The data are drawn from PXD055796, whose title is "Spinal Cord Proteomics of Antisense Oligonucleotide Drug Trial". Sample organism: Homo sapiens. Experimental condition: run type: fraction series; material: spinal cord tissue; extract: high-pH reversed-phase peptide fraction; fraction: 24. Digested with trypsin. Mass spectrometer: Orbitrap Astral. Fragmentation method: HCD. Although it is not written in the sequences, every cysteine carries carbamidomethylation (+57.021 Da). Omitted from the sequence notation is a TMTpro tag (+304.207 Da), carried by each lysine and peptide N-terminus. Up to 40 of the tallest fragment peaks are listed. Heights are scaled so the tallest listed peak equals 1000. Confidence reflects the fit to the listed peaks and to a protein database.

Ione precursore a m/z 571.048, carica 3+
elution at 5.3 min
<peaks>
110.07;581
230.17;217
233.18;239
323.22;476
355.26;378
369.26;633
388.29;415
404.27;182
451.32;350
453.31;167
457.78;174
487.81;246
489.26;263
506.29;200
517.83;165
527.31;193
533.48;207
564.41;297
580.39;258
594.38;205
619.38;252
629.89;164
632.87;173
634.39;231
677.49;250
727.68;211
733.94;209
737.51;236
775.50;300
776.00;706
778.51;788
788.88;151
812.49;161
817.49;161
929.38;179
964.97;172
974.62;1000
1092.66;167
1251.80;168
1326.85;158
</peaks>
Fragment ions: 974.62 -> y6, 369.26 -> b1++, 451.32 -> y1, 564.41 -> y2, 677.49 -> y3, 487.81 -> y6++, 737.51 -> b1, 453.31 -> b3++, 517.83 -> b4++
Top candidate: KPAELLK, probability 95%
Modifications: only the fixed ones | Elemental formula: C61[13C]21H142N12[15N]6O19 | Calculated monoisotopic mass: 1710.1225 Da | Intensity explained: 29% | Cleavages seen: 5 of 6 | Protein match: Transketolase (TKT, P29401) | Location: 597-603 | Protein's organism: Homo sapiens | Specificity: one end was not made by the enzyme